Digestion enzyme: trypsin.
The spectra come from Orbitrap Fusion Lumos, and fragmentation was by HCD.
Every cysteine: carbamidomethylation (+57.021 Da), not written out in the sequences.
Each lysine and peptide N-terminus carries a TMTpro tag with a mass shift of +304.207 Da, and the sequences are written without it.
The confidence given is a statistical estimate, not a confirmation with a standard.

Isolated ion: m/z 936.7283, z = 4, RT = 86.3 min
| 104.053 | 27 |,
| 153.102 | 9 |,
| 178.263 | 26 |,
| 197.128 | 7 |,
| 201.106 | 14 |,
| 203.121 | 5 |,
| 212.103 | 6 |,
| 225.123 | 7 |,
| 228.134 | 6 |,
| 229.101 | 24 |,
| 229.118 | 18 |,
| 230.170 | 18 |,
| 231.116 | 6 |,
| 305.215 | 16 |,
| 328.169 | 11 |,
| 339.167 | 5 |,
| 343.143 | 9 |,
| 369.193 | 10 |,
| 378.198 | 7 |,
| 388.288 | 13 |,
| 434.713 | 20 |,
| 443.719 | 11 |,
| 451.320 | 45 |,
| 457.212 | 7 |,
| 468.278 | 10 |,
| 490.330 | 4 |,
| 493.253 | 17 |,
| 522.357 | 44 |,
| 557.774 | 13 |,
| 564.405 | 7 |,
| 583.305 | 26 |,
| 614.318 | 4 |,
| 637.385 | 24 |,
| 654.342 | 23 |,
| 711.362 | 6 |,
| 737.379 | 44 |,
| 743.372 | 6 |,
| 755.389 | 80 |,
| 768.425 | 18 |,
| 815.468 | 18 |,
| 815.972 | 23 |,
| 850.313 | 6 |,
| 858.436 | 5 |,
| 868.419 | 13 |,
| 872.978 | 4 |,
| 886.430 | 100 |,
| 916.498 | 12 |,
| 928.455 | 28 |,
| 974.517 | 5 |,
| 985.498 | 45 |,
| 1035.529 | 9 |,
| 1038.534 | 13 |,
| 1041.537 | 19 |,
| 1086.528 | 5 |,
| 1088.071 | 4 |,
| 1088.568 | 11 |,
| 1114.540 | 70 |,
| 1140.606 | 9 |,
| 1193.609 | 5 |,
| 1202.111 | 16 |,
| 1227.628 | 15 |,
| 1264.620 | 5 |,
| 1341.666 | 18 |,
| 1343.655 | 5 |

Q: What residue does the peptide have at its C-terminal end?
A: Lysine, symbol K.

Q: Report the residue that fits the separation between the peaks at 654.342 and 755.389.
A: Gap 101.047: threonine (T), residue mass 101.048.

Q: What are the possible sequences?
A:
* YDATMVEINPMVEDSDGKVLCMDAK (0.99)

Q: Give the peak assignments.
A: 451.320 y1, 522.357 y2, 637.385 y3, 768.425 y4, 928.455 y5, 1041.537 y6, 1140.606 y7, 815.468 y9 2+, 872.978 y10 2+, 916.498 y11 2+, 1038.534 y13 2+, 1088.071 y14 2+, 1202.111 y16 2+, 468.278 b1, 583.305 b2, 654.342 b3, 755.389 b4, 886.430 b5, 985.498 b6, 1114.540 b7, 1227.628 b8, 1341.666 b9, 1193.609 y16-NH3 2+, 737.379 b4-H2O, 868.419 b5-H2O, 1343.655 b19-NH3 2+, 858.436 a5, 201.106 internal PM-CO, 203.121 internal MV-CO, 212.103 internal NP, 228.134 internal IN, 229.101 internal PM, 229.118 internal VE, 231.116 internal MV, 328.169 internal PMV, 343.143 internal NPM, 457.212 internal PMVE, 490.330 internal GK, 104.053 imm M, 305.215 whole tag, 815.972 y9 2+ isotope, 1088.568 y14 2+ isotope